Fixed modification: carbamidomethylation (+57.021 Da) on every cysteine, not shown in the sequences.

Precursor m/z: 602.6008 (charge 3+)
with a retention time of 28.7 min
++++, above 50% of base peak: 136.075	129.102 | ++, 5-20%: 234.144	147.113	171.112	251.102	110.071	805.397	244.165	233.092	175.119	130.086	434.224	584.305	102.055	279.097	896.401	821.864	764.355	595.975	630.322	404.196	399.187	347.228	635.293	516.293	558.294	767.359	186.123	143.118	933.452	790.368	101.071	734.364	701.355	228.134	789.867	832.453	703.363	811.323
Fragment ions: Imm-Y (136.075), y1-H2O (129.102), y2 (234.144), y1 (147.113), a2 (251.102), y1-NH3 (130.086), Imm-E (102.055), b2 (279.097), y7 (896.401), y13++ (821.864), y12++ (764.355), y6 (767.359), internal GK (186.123), y13-CH4SO++ isotope (790.368), y13-CH4SO++ (789.867), y6-CH4SO (703.363), b6 (811.323)
Top candidate: YDGKW[+31.9898]EVEEM[+15.9949]KESK
Chance of being right: 85%
Modifications: dioxidation on W5 and oxidation on M10
Chemical formula: C77H116N18O30S
Precursor error: -1.1 ppm
Bonds covered: 7 of 13
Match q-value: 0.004
Source protein: Calnexin (CANX, P27824)
Position in protein: 100-113
Residues the ladder does not order: G3-E6, E9-E12

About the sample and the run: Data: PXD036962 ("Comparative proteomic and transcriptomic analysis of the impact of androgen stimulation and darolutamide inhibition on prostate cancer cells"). This sample is of Homo sapiens origin. Androgen-sensitive VCaP prostate cancer cells were stimulated with the synthetic androgen R1881 and treated with the AR antagonist darolutamide, and profiled by label-free proteomics at two time points. The study compares protein responses with transcript responses to androgen stimulation and AR inhibition. Conditions of this sample: strain: VCaP; material: prostate cancer cell line. Proteolysis: trypsin. Spectra were recorded on Q Exactive Plus using HCD fragmentation.